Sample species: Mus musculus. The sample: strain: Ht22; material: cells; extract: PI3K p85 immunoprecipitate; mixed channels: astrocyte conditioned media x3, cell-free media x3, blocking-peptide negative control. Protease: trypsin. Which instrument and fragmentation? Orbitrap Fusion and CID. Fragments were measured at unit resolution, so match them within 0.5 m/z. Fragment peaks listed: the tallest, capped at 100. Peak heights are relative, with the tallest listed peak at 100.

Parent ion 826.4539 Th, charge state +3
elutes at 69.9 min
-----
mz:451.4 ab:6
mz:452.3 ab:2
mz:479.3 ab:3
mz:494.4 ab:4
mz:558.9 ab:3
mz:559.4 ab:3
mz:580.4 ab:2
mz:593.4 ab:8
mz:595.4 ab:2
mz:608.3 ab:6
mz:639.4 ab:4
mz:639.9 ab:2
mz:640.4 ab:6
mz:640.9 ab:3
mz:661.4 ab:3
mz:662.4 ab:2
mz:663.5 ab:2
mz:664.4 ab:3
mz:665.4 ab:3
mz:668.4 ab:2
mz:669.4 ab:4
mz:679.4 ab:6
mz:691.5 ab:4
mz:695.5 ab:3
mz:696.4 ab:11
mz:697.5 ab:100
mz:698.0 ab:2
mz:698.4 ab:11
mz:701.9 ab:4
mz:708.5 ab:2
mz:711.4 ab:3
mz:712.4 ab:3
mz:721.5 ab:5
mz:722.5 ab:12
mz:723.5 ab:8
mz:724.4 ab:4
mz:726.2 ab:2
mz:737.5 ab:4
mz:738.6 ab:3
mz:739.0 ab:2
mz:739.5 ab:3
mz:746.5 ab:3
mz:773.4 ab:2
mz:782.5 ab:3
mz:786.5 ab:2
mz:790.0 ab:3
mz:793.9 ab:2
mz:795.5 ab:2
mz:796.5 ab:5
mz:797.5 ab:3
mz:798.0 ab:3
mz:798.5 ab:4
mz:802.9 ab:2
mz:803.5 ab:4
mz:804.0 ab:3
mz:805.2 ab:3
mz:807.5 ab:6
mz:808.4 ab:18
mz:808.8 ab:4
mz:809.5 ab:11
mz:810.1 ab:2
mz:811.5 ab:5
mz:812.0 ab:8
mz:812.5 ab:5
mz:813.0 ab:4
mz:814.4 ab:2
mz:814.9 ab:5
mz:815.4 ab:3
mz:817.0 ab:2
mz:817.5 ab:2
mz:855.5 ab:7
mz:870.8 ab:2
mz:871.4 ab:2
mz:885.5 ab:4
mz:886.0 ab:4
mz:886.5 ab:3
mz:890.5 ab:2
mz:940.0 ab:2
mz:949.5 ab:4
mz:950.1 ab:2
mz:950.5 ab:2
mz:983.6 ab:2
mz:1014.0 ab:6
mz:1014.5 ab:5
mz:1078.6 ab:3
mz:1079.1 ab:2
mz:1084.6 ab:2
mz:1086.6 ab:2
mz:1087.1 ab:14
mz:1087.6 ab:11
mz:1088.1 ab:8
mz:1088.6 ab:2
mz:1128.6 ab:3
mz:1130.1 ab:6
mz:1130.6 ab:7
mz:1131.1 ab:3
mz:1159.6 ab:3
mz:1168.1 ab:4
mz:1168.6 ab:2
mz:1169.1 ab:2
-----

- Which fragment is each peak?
  451.4,y1+
452.3,y1+ isotope
580.4,y2+
697.5,b6++
708.5,y3+
855.5,y4+
983.6,y5+
1084.6,y6+

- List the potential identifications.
  (+304.21)-K(+304.21)LHEYNTQFQEK(+304.21)
P(correct): 90%

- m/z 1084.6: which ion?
  The peak at m/z 1084.6 is the ion y6+, which here means the last 6 residues (TQFQEK), charge 1+.

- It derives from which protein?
  Phosphatidylinositol 3-kinase regulatory subunit alpha (Pik3r1, P26450), residues 448 to 459.

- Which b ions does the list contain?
  b6.

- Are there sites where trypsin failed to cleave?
  The count is 1, after K1.